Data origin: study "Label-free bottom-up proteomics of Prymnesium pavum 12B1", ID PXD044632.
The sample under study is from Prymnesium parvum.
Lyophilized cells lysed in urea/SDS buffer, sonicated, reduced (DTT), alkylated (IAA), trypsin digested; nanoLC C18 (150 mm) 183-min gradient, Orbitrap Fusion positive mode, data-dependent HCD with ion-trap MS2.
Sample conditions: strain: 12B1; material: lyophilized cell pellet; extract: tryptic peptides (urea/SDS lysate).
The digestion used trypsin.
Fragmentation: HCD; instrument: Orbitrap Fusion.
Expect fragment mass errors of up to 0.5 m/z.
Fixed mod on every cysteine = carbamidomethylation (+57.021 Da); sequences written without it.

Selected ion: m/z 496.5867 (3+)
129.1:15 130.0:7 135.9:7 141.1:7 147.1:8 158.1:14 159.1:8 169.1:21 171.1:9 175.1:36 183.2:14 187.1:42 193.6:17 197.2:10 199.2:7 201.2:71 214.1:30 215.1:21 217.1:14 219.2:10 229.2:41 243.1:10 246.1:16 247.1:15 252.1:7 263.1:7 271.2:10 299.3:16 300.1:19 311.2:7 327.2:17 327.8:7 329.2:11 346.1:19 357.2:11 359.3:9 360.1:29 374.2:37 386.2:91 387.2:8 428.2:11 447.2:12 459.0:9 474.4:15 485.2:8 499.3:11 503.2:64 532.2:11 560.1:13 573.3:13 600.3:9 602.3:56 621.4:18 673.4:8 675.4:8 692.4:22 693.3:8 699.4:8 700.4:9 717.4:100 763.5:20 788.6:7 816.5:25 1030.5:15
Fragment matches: 717.4: y6, 386.2: b8 2+, 503.2: y4, 602.3: y5, 229.2: y2-NH3, 374.2: y3, 175.1: y1, 214.1: b3, 816.5: y7, 327.2: b4, 246.1: y2, 1030.5: y9, 158.1: y1-NH3, 573.3: b6, 357.2: y3-NH3, 359.3: y6 2+, 699.4: y6-H2O, 327.8: b7-H2O 2+, 252.1: y4 2+
Candidate sequences:
  GGVIMDVVDVEQAR | 99%
Mods: none
Elemental formula: C62H106N18O22S
Calculated mass: 1486.7450 Da
Error: -4.5 ppm
Intensity explained: 48%
Bond coverage: 11 of 13
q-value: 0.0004
From protein: pyridoxal 5'-phosphate synthase (glutamine hydrolyzing) (AB1Y20_006177, A0AB34J3T8)
Position in protein: 37-50
Organism: Prymnesium parvum
Order not fixed by the main ion series: G1-V3